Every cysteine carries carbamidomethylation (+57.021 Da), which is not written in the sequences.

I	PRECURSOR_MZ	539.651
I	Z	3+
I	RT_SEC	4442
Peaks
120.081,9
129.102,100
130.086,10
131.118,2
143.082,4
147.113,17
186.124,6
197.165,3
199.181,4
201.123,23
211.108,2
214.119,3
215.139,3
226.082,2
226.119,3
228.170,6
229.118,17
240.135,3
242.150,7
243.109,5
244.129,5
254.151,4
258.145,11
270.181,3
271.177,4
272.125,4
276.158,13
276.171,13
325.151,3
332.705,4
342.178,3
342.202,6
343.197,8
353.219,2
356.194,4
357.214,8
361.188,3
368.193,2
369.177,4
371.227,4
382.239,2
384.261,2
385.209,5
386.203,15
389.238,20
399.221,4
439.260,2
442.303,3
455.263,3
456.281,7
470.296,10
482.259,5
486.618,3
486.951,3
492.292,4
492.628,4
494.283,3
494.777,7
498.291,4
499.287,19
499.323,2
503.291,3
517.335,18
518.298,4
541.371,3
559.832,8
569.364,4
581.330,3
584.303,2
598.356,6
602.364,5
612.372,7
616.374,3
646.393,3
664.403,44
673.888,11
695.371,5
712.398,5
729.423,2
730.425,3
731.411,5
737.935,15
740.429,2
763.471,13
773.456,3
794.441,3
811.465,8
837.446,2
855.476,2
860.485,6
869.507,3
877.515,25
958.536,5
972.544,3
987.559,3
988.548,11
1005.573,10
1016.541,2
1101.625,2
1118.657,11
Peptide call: (+43.01)-VKDILQNVFKLEK (prob. 99%)
PTMs: carbamylation on the N-terminus; Elemental formula: C74H125N19O21; Monoisotopic mass: 1615.9297 Da; Backbone bonds with an ion: 12 of 12; Source protein: ATP-dependent DNA helicase Q1 (RECQL, P46063); Taxon: Homo sapiens
Peak identities:
120.081  imm(F)
129.102  y1-H2O
130.086  y1-NH3
143.082  b1
147.113  y1
186.124  NV-CO internal
201.123  DI-CO internal
214.119  NV internal
229.118  DI internal
242.150  LQ internal
243.109  QN internal
244.129  KD internal
254.151  b2-NH3
258.145  y2-H2O
271.177  b2
276.158  y2
276.171  FK internal
332.705  y5++
342.178  QNV internal
342.202  DIL internal
356.194  LQN internal
357.214  KDI internal
361.188  NVF internal
368.193  b3-H2O
369.177  b3-NH3
371.227  y3-H2O
382.239  y6++
386.203  b3
389.238  y3
439.260  y7++
455.263  LQNV internal
470.296  KDIL internal
482.259  b4-NH3
492.292  y12+++
492.628  y12+++ 13C
494.283  y8-H2O++
494.777  y8-NH3++
499.287  b4
499.323  y4-H2O
503.291  y8++
517.335  y4
518.298  FKLE internal
559.832  y9++
612.372  b5
616.374  y10++
646.393  y5-H2O
664.403  y5
673.888  y11++
729.423  y12-NH3++
737.935  y12++
740.429  b6
763.471  y6
837.446  b7-NH3
860.485  y7-NH3
877.515  y7
987.559  y8-H2O
988.548  y8-NH3
1005.573  y8
1101.625  y9-NH3
1118.657  y9

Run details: The sample under study is from Homo sapiens. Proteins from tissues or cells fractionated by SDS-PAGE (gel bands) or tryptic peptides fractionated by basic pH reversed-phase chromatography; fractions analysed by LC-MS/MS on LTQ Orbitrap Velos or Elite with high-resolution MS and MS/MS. Recorded for this sample: clinical group: histologically normal; time: adult; material: natural killer cells; extract: basic reversed-phase peptide fractionation; method: basic reversed-phase fractionation, LTQ Orbitrap Elite; fraction: 02. The proteins underwent trypsin digestion. Fragmentation by HCD.